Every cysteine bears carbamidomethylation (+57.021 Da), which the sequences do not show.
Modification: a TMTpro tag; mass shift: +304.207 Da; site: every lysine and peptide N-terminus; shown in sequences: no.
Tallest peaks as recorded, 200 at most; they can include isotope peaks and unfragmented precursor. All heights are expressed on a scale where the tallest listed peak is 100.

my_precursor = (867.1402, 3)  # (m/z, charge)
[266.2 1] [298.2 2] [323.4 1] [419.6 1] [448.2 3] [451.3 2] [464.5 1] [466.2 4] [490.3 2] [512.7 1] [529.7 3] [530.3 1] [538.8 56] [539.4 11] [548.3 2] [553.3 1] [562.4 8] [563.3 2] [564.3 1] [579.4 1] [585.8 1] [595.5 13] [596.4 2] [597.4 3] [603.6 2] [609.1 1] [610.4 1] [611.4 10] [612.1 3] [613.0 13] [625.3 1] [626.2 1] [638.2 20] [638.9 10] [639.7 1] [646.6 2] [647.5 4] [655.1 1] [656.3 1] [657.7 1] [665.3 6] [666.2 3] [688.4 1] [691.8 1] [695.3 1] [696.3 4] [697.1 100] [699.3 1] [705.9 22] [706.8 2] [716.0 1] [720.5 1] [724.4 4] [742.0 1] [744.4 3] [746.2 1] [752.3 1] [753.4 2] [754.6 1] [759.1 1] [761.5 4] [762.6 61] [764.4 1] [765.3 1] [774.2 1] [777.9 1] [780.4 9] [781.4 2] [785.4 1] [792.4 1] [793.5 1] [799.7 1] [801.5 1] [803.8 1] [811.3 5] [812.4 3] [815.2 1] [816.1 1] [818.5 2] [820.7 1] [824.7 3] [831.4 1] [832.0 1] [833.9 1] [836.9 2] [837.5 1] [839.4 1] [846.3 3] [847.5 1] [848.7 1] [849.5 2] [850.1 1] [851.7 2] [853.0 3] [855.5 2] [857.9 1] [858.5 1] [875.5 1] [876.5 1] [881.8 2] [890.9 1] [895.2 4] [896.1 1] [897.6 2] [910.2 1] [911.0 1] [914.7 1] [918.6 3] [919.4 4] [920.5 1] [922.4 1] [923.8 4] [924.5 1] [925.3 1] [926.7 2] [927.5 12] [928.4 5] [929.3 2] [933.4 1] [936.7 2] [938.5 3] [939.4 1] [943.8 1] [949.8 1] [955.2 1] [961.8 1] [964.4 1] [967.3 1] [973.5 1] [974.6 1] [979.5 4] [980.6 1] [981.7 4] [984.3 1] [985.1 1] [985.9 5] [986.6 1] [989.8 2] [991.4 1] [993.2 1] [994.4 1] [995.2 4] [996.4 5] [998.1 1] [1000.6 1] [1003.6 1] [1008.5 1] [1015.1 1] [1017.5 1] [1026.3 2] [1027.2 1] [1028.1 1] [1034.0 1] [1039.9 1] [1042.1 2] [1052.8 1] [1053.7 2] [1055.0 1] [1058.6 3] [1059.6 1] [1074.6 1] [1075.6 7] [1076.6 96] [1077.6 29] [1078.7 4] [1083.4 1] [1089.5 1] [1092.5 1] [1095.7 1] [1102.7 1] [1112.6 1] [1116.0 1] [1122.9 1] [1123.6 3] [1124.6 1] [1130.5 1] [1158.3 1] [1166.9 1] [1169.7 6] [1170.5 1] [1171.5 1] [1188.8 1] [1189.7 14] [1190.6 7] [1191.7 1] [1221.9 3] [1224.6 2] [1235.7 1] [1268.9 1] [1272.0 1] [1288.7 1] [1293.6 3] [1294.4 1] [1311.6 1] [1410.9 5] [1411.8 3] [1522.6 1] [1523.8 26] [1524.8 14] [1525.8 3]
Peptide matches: {"ACLDYPVTSVLPPASLCK": "99%"}
Mods: only the fixed ones
Molecular formula: C104[13C]14H193N23[15N]4O33S2
Explained intensity: 62%
Backbone bonds with an ion: 10 of 17
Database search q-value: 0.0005
Stretches of unproven order: A1-D4, P6-V7, S9-V10, P13-S15
Marked peaks: {"451.3": "y1", "538.8": "y7 2+", "595.5": "y8 2+", "611.4": "y2", "613.0": "b8 2+", "697.1": "b10-H2O 2+", "705.9": "b10 2+", "724.4": "y3", "762.6": "b11 2+", "918.6": "y14 2+", "927.5": "b5", "928.4": "b5 iso1", "938.5": "b15 2+", "979.5": "y6", "980.6": "y6 iso1", "995.2": "b16 2+", "1058.6": "y7-H2O", "1059.6": "y7-H2O iso1", "1076.6": "y7", "1077.6": "y7 iso1", "1123.6": "b7", "1124.6": "b7 iso1", "1189.7": "y8", "1190.6": "y8 iso1", "1224.6": "b8", "1410.9": "b10", "1411.8": "b10 iso1", "1523.8": "b11", "1524.8": "b11 iso1"}

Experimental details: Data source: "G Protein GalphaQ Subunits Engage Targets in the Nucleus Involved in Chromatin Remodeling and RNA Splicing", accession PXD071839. Derived from Homo sapiens. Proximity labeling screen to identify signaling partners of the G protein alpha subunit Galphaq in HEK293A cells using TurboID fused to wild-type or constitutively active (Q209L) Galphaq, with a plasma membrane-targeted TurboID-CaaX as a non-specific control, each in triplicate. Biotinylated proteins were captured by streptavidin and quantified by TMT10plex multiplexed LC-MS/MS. Conditions of this sample: strain: HEK293A; material: cells; extract: streptavidin pulldown of biotinylated proteins; multiplexed conditions: Galphaq(Q209L)-TurboID, Galphaq(wild type)-TurboID, TurboID-CaaX control. Protein digestion was performed with trypsin. The mass spectrometer used was Orbitrap Fusion, with CID as the fragmentation method. Expect fragment mass errors of up to 0.5 m/z.